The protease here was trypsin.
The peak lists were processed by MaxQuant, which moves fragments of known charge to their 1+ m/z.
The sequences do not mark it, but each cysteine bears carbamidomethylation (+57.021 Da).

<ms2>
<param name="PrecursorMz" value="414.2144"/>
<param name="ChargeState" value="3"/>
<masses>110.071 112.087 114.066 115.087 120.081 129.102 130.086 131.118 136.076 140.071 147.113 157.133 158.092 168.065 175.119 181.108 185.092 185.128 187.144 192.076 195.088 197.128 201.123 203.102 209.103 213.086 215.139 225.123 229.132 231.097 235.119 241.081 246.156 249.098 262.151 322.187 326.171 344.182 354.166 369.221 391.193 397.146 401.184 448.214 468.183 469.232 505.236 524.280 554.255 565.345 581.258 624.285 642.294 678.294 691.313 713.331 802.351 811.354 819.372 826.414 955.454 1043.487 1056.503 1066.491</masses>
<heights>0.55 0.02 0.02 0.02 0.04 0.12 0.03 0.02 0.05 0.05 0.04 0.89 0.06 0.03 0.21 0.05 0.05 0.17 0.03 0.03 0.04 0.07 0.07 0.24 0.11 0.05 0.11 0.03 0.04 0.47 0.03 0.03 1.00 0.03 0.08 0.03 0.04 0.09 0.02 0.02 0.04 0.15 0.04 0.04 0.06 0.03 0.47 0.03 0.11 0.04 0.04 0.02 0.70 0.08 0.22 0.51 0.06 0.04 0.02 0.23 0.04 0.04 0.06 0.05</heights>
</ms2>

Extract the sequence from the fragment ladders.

Precursor (3+) at m/z 414.2144: neutral mass 1239.621 Da.

For the y series, read from the C-terminus and start from water plus a proton (19.018):
y1 175.119: +156.101 = R
y2 246.156: +71.037 = A
y4 448.214: +202.058 = perhaps A + M, or D + S (order unknown)
y5 505.236: +57.022 = G
y6 642.294: +137.058 = H
y7 713.331: +71.037 = A
y8 826.414: +113.083 = L/I
y9 955.454: +129.040 = E
y10 1056.503: +101.049 = T
From the last y ion to the whole peptide (MH+): 184.13 = perhaps A + L/I (order unknown)

Combined: <184.13>TELAHG<202.058>AR. These steps give only the mass of each gap. L stands for leucine or isoleucine, which have the same mass.

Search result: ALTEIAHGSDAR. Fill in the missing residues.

The gap of 184.13 is AL, calculated 184.121.
The gap of 202.058 is SD, calculated 202.059.
Peptide mass: 1239.621 Da (calculated).

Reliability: confident
Assigned peaks: 110.071: Imm-H, 112.087: Imm-R-NH3, 157.133: a2, 158.092: y1-NH3, 175.119: y1, 181.108: int AH-CO, 185.128: b2, 187.144: int LT-CO, 195.088: int HG, 197.128: int LT-H2O, 203.102: int TE-CO, 209.103: int AH, 213.086: int TE-H2O, 215.139: int LT, 229.132: y2-NH3, 231.097: int TE, 246.156: y2, 322.187: int IAH, 326.171: int LTE-H2O, 344.182: int LTE, 397.146: int HGSD, 448.214: y4, 505.236: y5, 624.285: y6-H2O, 642.294: y6, 713.331: y7, 826.414: y8, 955.454: y9, 1056.503: y10